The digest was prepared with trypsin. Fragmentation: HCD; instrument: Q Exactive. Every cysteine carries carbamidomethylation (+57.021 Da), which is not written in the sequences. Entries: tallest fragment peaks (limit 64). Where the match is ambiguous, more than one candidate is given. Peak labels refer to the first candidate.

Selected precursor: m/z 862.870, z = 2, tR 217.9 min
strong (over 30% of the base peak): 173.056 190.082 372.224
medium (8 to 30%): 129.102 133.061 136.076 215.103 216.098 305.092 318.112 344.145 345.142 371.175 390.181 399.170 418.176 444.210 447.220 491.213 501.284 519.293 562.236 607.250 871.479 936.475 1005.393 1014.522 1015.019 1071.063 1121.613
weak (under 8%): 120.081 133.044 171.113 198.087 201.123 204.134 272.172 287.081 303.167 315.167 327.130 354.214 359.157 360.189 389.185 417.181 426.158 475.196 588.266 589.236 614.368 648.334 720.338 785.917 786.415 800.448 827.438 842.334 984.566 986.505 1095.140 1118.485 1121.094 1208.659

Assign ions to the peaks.
- 120.081: imm F
- 133.044: imm C(cam)
- 133.061: y1
- 136.076: imm Y
- 173.056: y2-NH3
- 190.082: y2
- 287.081: internal-CSG-H2O
- 303.167: y3
- 305.092: internal-CSG
- 315.167: internal-SGLG
- 318.112: b3
- 360.189: y4
- 389.185: a4
- 399.170: b4-H2O
- 417.181: b4
- 418.176: internal-ICSG
- 447.220: y5
- 562.236: b5-H2O
- 589.236: y6-H2O
- 607.250: y6
- 720.338: y7
- 842.334: b7
- 1005.393: b8
- 1118.485: b9

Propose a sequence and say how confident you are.
EMGVYFDYICSGLGN [99%]

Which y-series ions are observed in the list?
y1, y2, y3, y4, y5, y6 and y7.

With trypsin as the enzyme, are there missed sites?
It has none.

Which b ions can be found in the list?
b3, b4, b7, b8 and b9.